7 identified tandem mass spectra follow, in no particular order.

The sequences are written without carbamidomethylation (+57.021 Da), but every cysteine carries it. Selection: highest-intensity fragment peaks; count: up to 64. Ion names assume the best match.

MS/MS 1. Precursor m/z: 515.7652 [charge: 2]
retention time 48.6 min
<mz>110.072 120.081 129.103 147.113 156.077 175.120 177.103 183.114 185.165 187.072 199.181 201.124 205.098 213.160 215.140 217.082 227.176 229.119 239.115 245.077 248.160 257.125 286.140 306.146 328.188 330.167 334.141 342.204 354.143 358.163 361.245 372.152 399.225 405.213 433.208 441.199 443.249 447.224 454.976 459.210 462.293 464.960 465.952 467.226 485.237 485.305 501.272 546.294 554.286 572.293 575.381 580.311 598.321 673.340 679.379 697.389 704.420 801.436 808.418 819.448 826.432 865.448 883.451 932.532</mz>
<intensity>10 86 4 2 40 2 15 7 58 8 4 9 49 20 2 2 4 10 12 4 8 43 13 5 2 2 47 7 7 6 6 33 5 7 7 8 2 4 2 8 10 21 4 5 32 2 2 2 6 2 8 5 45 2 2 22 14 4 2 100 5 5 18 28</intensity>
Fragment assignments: y1 (156.077), y2 (257.125), y3 (372.152), y4 (485.237), y5 (598.321), y6 (697.389), y7 (826.432), y8 (883.451), b2 (205.098), b3 (334.141), b4 (433.208), b5 (546.294), y2-H2O (239.115), y3-H2O (354.143), y4-H2O (467.226), y5-H2O (580.311), y6-H2O (679.379), y7-H2O (808.418), y8-H2O (865.448), a2 (177.103), a3 (306.146), a4 (405.213), int. VL-CO (185.165), int. GE (187.072), int. LI-CO (199.181), int. EV-CO (201.124), int. VL (213.160), int. DT (217.082), int. LI (227.176), int. EV (229.119), int. GEV (286.140), int. IDT (330.167), int. EVL (342.204), int. GEVL (399.225), int. LIDT (443.249), imm H (110.072), imm F (120.081)
Shortlist:
  FGEVLIDTH, very strong
Error: +2.7 ppm; Protein's organism: Homo sapiens; Neutral mass: 1029.516 Da

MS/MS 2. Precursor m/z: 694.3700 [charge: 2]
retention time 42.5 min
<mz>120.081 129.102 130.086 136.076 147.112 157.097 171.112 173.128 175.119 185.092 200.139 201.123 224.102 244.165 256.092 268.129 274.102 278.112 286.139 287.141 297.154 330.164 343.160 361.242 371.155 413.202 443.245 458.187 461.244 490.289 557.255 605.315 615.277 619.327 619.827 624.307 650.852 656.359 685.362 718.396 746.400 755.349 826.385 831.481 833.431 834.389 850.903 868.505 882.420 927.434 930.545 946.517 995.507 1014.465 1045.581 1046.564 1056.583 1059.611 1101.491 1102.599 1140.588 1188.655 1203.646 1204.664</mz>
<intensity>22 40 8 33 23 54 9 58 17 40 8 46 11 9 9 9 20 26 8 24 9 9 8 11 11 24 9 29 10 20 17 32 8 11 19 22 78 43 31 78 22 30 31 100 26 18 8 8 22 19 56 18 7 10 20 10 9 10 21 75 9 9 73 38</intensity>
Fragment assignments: y1 (147.112), y3 (361.242), y4 (490.289), y5 (605.315), y6 (718.396), y7 (831.481), y8 (930.545), y9 (1045.581), y10 (1102.599), y11 (1203.646), y12²⁺ (650.852), b2 (185.092), b3 (286.139), b4 (343.160), b5 (458.187), b6 (557.255), y1-H2O (129.102), y1-NH3 (130.086), b3-H2O (268.129), a2 (157.097), prec-H2O²⁺ (685.362), int. TGD-H2O (256.092), int. TGD (274.102), int. PTGD (371.155)
Shortlist:
  SPTGDVLLDETLK, very strong
Error: +0.9 ppm; Protein's organism: Homo sapiens; Neutral mass: 1386.725 Da

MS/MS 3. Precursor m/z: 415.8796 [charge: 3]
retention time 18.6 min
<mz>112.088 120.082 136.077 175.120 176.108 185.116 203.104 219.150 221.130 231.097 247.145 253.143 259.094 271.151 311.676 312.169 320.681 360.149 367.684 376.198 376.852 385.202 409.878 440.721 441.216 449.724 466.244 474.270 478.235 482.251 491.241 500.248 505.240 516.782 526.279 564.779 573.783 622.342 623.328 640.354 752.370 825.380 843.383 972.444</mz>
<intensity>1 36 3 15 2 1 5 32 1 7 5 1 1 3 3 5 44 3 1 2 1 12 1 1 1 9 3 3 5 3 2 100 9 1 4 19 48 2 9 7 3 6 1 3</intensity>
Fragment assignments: y1 (175.120), y5 (640.354), y5²⁺ (320.681), y6²⁺ (385.202), y7²⁺ (449.724), y8²⁺ (500.248), y9²⁺ (573.783), b2 (247.145), y4-NH3 (526.279), y5-H2O (622.342), y5-NH3 (623.328), y5-H2O²⁺ (311.676), y5-NH3²⁺ (312.169), y6-NH3 (752.370), y6-H2O²⁺ (376.198), y7-H2O²⁺ (440.721), y7-NH3²⁺ (441.216), y8-H2O²⁺ (491.241), y9-H2O²⁺ (564.779), a2 (219.150), prec-H2O³⁺ (409.878), int. TE-CO (203.104), int. TE (231.097), int. EE (259.094), int. PPRD (466.244), imm R-NH3 (112.088), imm F (120.082)
Shortlist:
  VFTEEPPRDR, very strong
Error: +1.6 ppm; Protein's organism: Homo sapiens; Neutral mass: 1244.617 Da

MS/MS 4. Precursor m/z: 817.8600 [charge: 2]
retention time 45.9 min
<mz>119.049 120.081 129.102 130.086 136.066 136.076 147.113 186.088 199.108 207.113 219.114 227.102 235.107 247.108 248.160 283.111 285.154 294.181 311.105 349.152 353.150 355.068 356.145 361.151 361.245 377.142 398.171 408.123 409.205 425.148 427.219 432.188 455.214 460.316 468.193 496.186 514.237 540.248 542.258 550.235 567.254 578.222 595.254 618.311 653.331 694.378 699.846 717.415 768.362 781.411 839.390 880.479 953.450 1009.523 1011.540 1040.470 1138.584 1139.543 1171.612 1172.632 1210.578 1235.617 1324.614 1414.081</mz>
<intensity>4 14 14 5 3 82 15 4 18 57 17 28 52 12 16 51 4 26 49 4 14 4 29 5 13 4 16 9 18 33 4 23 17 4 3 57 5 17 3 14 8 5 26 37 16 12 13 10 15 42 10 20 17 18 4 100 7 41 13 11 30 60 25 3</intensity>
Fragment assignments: y1 (147.113), y2 (294.181), y3 (409.205), y4 (540.248), y5 (653.331), y6 (768.362), y7 (839.390), y8 (953.450), y9 (1040.470), y10 (1139.543), y11 (1210.578), y12 (1324.614), b2 (311.105), b3 (425.148), b4 (496.186), b5 (595.254), y1-H2O (129.102), y1-NH3 (130.086), b2-CH4SO (247.108), b3-CH4SO (361.151), b3-NH3 (408.123), b4-CH4SO (432.188), b5-NH3 (578.222), a2 (283.111), a4 (468.193), int. NA (186.088), int. NAV (285.154), int. YNA (349.152), imm F (120.081), imm Y (136.076)
Shortlist:
  M[Oxidation]YNAVSNADLMDFK, very strong
Error: -3.8 ppm; Protein's organism: Homo sapiens; Neutral mass: 1633.705 Da

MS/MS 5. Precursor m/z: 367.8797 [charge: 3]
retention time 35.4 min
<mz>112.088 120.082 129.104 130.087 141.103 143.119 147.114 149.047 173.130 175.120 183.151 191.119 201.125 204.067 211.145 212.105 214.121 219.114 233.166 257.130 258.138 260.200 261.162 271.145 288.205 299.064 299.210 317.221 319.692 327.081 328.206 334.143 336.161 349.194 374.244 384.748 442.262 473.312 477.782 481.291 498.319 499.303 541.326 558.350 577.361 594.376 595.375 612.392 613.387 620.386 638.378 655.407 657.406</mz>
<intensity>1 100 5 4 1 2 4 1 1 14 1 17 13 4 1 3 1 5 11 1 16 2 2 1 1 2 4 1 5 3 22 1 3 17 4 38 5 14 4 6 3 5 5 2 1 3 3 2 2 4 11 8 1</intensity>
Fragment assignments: y1 (175.120), y4 (558.350), y5 (655.407), y5²⁺ (328.206), y6²⁺ (384.748), y7²⁺ (442.262), y8²⁺ (477.782), b2 (219.114), b3 (334.143), y4-NH3 (541.326), y5-NH3 (638.378), y5-NH3²⁺ (319.692), a2 (191.119), int. IP-CO (183.151), int. IP (211.145), int. PN (212.105), int. PNLR (481.291), imm R-NH3 (112.088), imm F (120.082)
Shortlist:
  FADIPNLRR, very strong
Error: +7.4 ppm; Protein's organism: Homo sapiens; Neutral mass: 1100.617 Da

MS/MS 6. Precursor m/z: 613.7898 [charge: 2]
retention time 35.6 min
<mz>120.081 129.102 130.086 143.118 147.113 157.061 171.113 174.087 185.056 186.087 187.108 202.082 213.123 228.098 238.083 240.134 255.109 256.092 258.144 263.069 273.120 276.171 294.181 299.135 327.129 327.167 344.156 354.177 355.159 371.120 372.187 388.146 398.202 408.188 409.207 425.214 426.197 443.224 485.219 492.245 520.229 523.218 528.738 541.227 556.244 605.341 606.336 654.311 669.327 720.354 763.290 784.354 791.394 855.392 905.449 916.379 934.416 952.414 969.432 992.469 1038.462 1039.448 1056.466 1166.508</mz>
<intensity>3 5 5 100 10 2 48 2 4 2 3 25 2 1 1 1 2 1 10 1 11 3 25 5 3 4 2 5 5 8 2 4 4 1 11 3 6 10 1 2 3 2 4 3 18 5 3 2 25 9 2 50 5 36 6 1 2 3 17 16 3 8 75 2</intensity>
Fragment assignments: y1 (147.113), y2 (294.181), y3 (409.207), y4 (556.244), y5 (669.327), y6 (784.354), y7 (855.392), y8 (969.432), y8²⁺ (485.219), y9 (1056.466), y9²⁺ (528.738), b2 (171.113), b3 (258.144), b4 (372.187), b5 (443.224), y1-H2O (129.102), y1-NH3 (130.086), y2-H2O (276.171), y4-CH4SO (492.245), y6-CH4SO (720.354), y7-CH4SO (791.394), y8-NH3 (952.414), y9-CH4SO (992.469), y9-H2O (1038.462), y9-NH3 (1039.448), b3-H2O (240.134), b4-H2O (354.177), b4-NH3 (355.159), b5-H2O (425.214), b5-NH3 (426.197), b6-NH3 (541.227), b7-NH3 (654.311), b9-NH3 (916.379), a2 (143.118), int. SN-CO (174.087), int. NA (186.087), int. VS (187.108), int. SN (202.082), int. SNA-H2O (255.109), int. M[Oxidation]D (263.069), int. SNA (273.120), int. SNAD (388.146), int. LM[Oxidation]DF (523.218), imm F (120.081)
Shortlist:
  AVSNADLM[Oxidation]DFK, very strong
Error: +0.1 ppm; Protein's organism: Homo sapiens; Neutral mass: 1225.565 Da

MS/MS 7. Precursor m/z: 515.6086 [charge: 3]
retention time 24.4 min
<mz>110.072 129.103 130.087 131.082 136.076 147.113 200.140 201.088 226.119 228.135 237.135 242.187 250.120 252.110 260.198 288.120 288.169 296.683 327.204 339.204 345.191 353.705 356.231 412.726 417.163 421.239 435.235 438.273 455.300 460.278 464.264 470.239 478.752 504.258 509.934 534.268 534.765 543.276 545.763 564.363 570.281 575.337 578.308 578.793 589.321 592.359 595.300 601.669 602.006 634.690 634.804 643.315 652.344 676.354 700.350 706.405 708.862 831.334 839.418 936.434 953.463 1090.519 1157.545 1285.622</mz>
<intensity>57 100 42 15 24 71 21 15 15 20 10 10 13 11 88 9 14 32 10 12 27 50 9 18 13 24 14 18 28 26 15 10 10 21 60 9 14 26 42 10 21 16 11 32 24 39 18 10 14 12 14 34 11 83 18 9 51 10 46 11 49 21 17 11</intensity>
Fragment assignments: y1 (147.113), y2 (260.198), y4 (460.278), y5 (589.321), y6 (676.354), y7 (839.418), y8 (953.463), y9 (1090.519), y9²⁺ (545.763), y10²⁺ (595.300), y12²⁺ (708.862), b3 (356.231), b4 (455.300), b5 (592.359), b5²⁺ (296.683), b6 (706.405), b6²⁺ (353.705), b7²⁺ (435.235), b8²⁺ (478.752), b9²⁺ (543.276), b10²⁺ (578.793), b11 (1285.622), b11²⁺ (643.315), y1-H2O (129.103), y1-NH3 (130.087), y2-H2O (242.187), y8-NH3 (936.434), y12-NH3²⁺ (700.350), b2-NH3 (226.119), b3-NH3 (339.204), b4-NH3 (438.273), b5-NH3 (575.337), b5-NH3²⁺ (288.169), b6-NH3²⁺ (345.191), b8-NH3²⁺ (470.239), b9-H2O²⁺ (534.268), b9-NH3²⁺ (534.765), b10-NH3²⁺ (570.281), b11-NH3²⁺ (634.804), a5 (564.363), prec-NH3³⁺ (509.934), int. NI-CO (200.140), int. EA (201.088), int. NI (228.135), int. VH (237.135), int. HN (252.110), int. SEA (288.120), int. NIV (327.204), int. SEAE (417.163), int. NIVH (464.264), imm H (110.072), imm Y (136.076)
Shortlist:
  KNIVHNYSEAEIK, very strong
Error: +2.9 ppm; Neutral mass: 1543.804 Da

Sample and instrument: Organism of origin: Homo sapiens. The technique used to fragment the peptides was HCD.